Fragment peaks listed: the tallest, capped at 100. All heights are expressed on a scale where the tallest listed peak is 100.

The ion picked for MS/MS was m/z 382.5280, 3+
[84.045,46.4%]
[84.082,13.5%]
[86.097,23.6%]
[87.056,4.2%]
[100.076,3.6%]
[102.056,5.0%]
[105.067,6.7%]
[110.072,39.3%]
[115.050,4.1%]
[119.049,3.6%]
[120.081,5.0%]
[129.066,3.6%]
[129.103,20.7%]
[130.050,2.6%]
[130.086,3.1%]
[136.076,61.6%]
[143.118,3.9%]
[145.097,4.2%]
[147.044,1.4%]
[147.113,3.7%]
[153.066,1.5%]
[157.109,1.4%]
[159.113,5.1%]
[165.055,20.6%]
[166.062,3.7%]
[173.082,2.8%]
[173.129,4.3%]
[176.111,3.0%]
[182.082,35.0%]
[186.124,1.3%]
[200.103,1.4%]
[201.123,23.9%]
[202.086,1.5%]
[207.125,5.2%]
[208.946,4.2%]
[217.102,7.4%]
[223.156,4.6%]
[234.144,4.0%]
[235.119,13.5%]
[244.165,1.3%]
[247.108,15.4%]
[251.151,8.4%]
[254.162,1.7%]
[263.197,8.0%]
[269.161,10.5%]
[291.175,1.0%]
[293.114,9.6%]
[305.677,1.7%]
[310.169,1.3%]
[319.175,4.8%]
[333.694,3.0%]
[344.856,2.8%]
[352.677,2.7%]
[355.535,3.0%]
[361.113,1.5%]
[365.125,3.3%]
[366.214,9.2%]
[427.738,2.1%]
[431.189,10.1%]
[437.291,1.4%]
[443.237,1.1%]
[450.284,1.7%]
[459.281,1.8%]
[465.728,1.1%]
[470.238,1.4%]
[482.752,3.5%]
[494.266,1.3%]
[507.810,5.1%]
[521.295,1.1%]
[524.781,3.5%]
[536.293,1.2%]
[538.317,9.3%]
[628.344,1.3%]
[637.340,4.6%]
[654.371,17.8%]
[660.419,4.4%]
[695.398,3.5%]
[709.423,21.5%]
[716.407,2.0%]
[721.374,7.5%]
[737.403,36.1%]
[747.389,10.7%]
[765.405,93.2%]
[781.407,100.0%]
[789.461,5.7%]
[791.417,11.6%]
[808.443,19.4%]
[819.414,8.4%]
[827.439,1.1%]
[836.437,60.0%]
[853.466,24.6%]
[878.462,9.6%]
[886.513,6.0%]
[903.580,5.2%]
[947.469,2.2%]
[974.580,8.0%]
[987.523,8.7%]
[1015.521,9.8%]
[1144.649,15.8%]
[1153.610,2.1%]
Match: HLRETQAQY [high]
Chemical formula: C49H76N16O16
Calculated monoisotopic mass: 1144.5625 Da
Matched intensity: 46%
Protein match: Neurabin-2 (PPP1R9B, Q96SB3)
Taxon: Homo sapiens
Annotated peaks: y1 (182.08), b2 (251.15), b4 (536.29), b5 (637.34), b5(2+) (319.18), b6 (765.41), b7 (836.44), b8(2+) (482.75), y2-NH3 (293.11), b5-H2O(2+) (310.17), b6-H2O (747.39), b7-NH3 (819.41), b8-NH3 (947.47), a2 (223.16), a6 (737.40), a7 (808.44), immonium E-H2O (84.05), immonium L/I (86.10), immonium E (102.06), immonium H (110.07), immonium Y (136.08)
Probably mixed in: RPRQQDPHL/3 at m/z 382.88, with b2 (254.16), y2 (269.16), y3 (366.21), b4 (538.32), b6 (781.41), b7 (878.46), b8 (1015.52)

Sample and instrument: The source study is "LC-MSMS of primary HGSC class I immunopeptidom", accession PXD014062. Taxonomy: Homo sapiens. Recorded for this sample: material: ovarian tumor tissue; clinical group: high-grade serous ovarian carcinoma; extract: MHC class I immunoprecipitated peptides (W6/32). The experiment did not involve protease digestion of the sample. The peptides were measured on Q Exactive HF.